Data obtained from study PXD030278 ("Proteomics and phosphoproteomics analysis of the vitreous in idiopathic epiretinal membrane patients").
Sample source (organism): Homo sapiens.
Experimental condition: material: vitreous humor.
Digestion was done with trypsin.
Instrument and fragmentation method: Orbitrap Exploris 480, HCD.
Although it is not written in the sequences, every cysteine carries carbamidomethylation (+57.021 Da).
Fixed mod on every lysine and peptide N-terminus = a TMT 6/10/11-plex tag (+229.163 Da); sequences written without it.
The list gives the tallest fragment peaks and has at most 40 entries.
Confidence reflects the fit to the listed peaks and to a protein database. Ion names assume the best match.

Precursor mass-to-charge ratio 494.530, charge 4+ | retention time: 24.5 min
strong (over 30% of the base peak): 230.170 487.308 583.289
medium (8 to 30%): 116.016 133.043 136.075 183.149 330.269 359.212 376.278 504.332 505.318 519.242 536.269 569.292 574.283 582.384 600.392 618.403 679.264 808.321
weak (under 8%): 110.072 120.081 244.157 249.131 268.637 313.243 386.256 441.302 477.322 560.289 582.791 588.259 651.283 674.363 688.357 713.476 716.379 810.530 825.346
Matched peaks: 376.278 (y1 +K), 487.308 (y2 +E[-18.0106]), 244.157 (y2^2), 600.392 (y3 +L), 713.476 (y4 +L), 810.530 (y5 +P), 359.212 (b1 +E), 519.242 (b2 +C), 679.264 (b3 +C), 808.321 (b4 +E), 583.289 (b5^2 +K), 688.357 (b7^2 +PL), 582.384 (y3-18), 574.283 (b5-18^2), 651.283 (a3), 133.043 (immonium C(cam)), 230.170 (intact tag)
ID: ECCEKPLLE[-18.0106]K [85%]
Modifications: dehydration on E9
Formula: C78[13C]12H150N17[15N]3O24S2
Theoretical neutral mass: 1974.0887 Da
Intensity explained: 62%
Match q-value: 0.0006
Protein: Albumin (ALB, P02768)
Protein positions: 301-310
Organism: Homo sapiens
Observed mass: 1974.091 Da
Stretches of unproven order: none